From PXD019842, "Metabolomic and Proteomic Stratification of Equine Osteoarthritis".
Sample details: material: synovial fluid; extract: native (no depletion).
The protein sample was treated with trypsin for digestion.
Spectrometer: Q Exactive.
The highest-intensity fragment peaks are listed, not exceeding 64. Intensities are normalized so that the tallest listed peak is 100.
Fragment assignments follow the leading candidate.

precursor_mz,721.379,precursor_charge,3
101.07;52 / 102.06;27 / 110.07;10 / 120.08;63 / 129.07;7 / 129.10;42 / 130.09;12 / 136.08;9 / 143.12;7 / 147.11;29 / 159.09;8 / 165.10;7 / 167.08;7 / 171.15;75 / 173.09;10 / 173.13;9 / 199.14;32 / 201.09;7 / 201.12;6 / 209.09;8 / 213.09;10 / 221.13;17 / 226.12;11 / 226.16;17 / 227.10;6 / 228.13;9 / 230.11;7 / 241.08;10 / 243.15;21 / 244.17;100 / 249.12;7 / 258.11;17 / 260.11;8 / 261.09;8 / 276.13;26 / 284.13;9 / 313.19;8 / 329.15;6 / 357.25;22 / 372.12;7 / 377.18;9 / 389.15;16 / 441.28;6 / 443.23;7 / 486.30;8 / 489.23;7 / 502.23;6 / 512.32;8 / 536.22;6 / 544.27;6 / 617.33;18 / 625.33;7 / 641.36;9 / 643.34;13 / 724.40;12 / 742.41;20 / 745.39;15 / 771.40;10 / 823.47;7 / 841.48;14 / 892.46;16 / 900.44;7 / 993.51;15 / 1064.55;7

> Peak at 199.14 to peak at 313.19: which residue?
The difference is 114.05, which corresponds to asparagine (N), residue mass 114.04.

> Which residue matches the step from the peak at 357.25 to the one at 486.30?
The residue mass of glutamate (E) is 129.04, which matches the gap of 129.05.

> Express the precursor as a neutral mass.
M = (m/z − 1.00728) × 3 = 2161.115 Da.

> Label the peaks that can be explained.
147.11 [y1] | 244.17 [y2] | 357.25 [y3] | 486.30 [y4] | 617.33 [y5] | 745.39 [y6] | 892.46 [y7] | 993.51 [y8] | 1064.55 [y9] | 199.14 [b2] | 313.19 [b3] | 441.28 [b4] | 512.32 [b5] | 641.36 [b6] | 742.41 [b7] | 841.48 [b8] | 129.10 [y1-H2O] | 130.09 [y1-NH3] | 226.16 [y2-H2O] | 724.40 [b7-H2O] | 823.47 [b8-H2O] | 171.15 [a2] | 173.09 [internal AT] | 173.13 [internal TV-CO] | 201.09 [internal AE] | 201.12 [internal TV] | 221.13 [internal TF-CO] | 228.13 [internal VQ] | 230.11 [internal QE-CO] | 243.15 [internal NK] | 249.12 [internal TF] | 258.11 [internal QE] | 260.11 [internal QM] | 261.09 [internal ME] | 276.13 [internal FQ] | 329.15 [internal QEA] | 377.18 [internal TFQ] | 389.15 [internal QME] | 443.23 [internal NKAE] | 502.23 [internal QMEL] | 536.22 [internal FQME] | 101.07 [imm Q] | 102.06 [imm E] | 120.08 [imm F]

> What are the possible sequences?
  VVNKAETVQEATFQMELPK: 0.99

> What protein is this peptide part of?
Inter-alpha-trypsin inhibitor heavy chain 4 (ITIH4, A0A3Q2H3F6), residues 133 to 151.

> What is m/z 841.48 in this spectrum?
Assignment for m/z 841.48: b8, i.e. the first 8 residues (VVNKAETV), charge 1+.

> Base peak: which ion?
m/z 244.17 represents y2, namely the last 2 residues (PK), charge 1+.

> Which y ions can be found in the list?
y1, y2, y3, y4, y5, y6, y7, y8 and y9.